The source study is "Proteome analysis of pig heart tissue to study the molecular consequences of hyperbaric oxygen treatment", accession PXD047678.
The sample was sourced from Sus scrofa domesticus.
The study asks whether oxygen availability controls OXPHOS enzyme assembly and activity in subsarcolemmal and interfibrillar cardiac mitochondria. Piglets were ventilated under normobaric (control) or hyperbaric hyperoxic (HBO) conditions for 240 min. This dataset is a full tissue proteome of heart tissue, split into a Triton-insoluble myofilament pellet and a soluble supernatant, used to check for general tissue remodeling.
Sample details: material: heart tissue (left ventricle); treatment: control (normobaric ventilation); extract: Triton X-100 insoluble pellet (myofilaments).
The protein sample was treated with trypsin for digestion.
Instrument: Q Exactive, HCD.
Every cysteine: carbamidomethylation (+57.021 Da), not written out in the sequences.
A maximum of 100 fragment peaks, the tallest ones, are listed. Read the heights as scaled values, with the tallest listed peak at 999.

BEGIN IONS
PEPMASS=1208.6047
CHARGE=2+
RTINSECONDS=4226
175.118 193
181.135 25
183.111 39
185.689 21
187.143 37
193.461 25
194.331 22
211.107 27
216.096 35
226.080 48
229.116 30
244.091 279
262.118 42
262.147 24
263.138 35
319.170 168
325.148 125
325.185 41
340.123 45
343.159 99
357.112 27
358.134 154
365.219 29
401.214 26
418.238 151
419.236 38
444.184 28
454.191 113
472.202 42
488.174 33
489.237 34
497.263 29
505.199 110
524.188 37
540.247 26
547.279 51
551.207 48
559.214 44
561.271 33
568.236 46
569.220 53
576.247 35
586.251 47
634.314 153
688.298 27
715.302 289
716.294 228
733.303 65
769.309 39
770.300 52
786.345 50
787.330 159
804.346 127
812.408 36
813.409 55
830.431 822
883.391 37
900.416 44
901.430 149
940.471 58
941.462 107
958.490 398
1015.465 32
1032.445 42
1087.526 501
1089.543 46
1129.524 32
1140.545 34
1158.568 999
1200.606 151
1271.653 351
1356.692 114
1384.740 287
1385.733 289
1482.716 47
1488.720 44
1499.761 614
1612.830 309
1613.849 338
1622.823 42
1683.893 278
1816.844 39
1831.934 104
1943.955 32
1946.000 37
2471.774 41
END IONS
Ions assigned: 175.12 -> y1 +R | 262.15 -> y2 +S | 319.17 -> y3 +G | 418.24 -> y4 +V | 547.28 -> y5 +E | 634.31 -> y6 +S | 830.43 -> y8 +PV | 958.49 -> y9 +Q | 1087.53 -> y10 +E | 1158.57 -> y11 +A | 1271.65 -> y12 +I | 1384.74 -> y13 +L | 1499.76 -> y14 +D | 1612.83 -> y15 +I | 1683.89 -> y16 +A | 229.12 -> b2 +EV | 343.16 -> b3 +N | 472.20 -> b4 +E | 586.25 -> b5 +N | 733.30 -> b6 +F | 804.35 -> b7 +A | 1032.45 -> b9 +ID | 401.21 -> y4-NH3 | 812.41 -> y8-H2O | 813.41 -> y8-NH3 | 940.47 -> y9-H2O | 941.46 -> y9-NH3 | 1140.55 -> y11-H2O | 1482.72 -> y14-NH3 | 211.11 -> b2-H2O | 325.15 -> b3-H2O | 454.19 -> b4-H2O | 568.24 -> b5-H2O | 569.22 -> b5-NH3 | 715.30 -> b6-H2O | 716.29 -> b6-NH3 | 786.35 -> b7-H2O | 787.33 -> b7-NH3 | 900.42 -> b8-NH3 | 216.10 -> int. NE-CO | 226.08 -> int. NE-H2O | 244.09 -> int. NE | 262.12 -> int. NF | 325.19 -> int. QPV | 340.12 -> int. NEN-H2O | 358.13 -> int. NEN | 505.20 -> int. NENF | 1385.73 -> y13 isotope
Best match: EVNENFAIDLIAEQPVSEVGSR
Certainty: 0.99
PTMs: none
Molecular formula: C104H166N28O38
Calculated monoisotopic mass: 2415.1918 Da
Explained intensity: 81%
Bond coverage: 19 of 21
Protein: NADH dehydrogenase [ubiquinone] iron-sulfur protein 6, mitochondrial (NDUFS6, A0A4X1THU2)
Neutral mass: 2415.195 Da
Stretches of unproven order: E1-V2, P15-V16